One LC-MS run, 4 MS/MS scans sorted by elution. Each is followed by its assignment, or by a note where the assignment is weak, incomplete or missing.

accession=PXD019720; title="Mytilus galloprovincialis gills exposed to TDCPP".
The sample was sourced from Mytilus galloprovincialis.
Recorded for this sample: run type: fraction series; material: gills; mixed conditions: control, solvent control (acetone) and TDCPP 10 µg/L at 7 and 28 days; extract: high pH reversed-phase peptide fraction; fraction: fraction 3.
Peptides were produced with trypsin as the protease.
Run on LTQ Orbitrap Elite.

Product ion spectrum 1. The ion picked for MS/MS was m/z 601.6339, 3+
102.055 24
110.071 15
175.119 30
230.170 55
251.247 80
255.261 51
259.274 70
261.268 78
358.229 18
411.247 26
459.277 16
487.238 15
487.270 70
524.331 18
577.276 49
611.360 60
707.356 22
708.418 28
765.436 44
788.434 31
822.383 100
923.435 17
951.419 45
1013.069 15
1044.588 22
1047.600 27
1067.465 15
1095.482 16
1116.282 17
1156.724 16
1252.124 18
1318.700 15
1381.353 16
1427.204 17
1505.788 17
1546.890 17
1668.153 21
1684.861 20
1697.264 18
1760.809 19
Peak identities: immonium E at 102.055; immonium H at 110.071; y(1) at 175.119; cleaved tag at 230.170; b(1) at 358.229; y(3) at 411.247; a(2) at 459.277; b(2) at 487.270; y(4) at 524.331; y(10)^2 at 577.276; y(5) at 611.360; y(6) at 708.418; y(7) at 765.436; b(4) at 822.383; a(5) at 923.435; b(5) at 951.419; b(7) at 1095.482
Proposed peptides: {"(tmt)-QEYD(cam)ESGPSIVHR": "35%", "(tmt)-QE(cam)YDESGPSIVHR": "15%"}
The site of the modification is ambiguous.

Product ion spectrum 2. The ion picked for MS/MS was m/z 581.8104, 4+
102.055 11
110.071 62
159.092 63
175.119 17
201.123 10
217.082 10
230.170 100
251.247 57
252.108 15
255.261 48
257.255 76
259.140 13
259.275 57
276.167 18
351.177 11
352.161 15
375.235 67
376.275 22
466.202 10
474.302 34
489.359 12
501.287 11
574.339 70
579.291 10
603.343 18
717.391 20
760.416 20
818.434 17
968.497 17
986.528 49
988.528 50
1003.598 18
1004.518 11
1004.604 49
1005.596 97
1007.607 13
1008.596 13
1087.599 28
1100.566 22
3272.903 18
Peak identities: immonium E at 102.055; immonium H at 110.071; immonium W at 159.092; y(1) at 175.119; internal-VT at 201.123; b(2) at 217.082; cleaved tag at 230.170; internal-HN at 252.108; y(2)-NH3 at 259.140; y(2) at 276.167; internal-VHN at 351.177; internal-DVH at 352.161; y(3) at 375.235; internal-DVHN at 466.202; y(4) at 474.302; b(3) at 574.339; y(5) at 603.343; y(6) at 717.391; b(4) at 760.416; y(7) at 818.434; y(9) at 986.528; b(6) at 988.528; b(7) at 1087.599; y(10) at 1100.566
Proposed peptides: {"TDK(tmt)WIDVHNPATNEVVTR": "99%"}
Calculated mass: 2323.2123 Da
Intensity explained: 59%
Backbone bonds with an ion: 14 of 17
Species: Mytilus galloprovincialis

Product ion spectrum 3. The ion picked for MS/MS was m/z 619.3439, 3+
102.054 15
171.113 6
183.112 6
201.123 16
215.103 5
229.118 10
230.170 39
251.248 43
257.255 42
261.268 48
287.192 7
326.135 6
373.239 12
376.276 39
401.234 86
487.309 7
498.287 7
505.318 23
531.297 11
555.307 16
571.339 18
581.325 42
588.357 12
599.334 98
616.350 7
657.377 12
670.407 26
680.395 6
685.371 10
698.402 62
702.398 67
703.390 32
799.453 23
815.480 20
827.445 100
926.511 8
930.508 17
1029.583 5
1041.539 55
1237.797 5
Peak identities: immonium E at 102.054; internal-TV-H2O at 183.112; internal-TV at 201.123; internal-VD at 215.103; internal-VE at 229.118; cleaved tag at 230.170; b(1) at 287.192; a(2) at 373.239; y(1) at 376.276; b(2) at 401.234; y(2)-H2O at 487.309; b(3) at 498.287; y(2) at 505.318; a(4) at 571.339; b(4)-H2O at 581.325; y(3) at 588.357; b(4) at 599.334; a(5) at 670.407; b(5)-H2O at 680.395; y(4)-NH3 at 685.371; b(5) at 698.402; y(4) at 702.398; a(6) at 799.453; y(5) at 815.480; b(6) at 827.445; b(7) at 926.511; y(6) at 930.508; y(7) at 1029.583; b(8) at 1041.539
Proposed peptides: {"(tmt)-GNPTVEVDLNT(-h2o)EK(tmt)": "90%"}
Calculated mass: 1855.0093 Da
Intensity explained: 79%
Backbone bonds with an ion: 12 of 12
Species: Mytilus galloprovincialis

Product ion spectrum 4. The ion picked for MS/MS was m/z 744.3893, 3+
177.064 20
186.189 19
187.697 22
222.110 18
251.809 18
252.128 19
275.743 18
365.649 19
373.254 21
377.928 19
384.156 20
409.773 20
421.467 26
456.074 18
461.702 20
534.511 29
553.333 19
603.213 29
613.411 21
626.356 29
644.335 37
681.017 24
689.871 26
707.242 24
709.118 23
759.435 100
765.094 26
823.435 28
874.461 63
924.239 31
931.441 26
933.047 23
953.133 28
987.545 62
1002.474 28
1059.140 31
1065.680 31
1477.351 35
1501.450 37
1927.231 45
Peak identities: y(3) at 373.254; b(3) at 644.335; y(7) at 759.435; y(8) at 874.461; b(6) at 931.441; y(9) at 987.545; b(7) at 1002.474
Proposed peptides: {"(tmt)-GH(cam)YTEGAELIDSALDVVR": "40%"}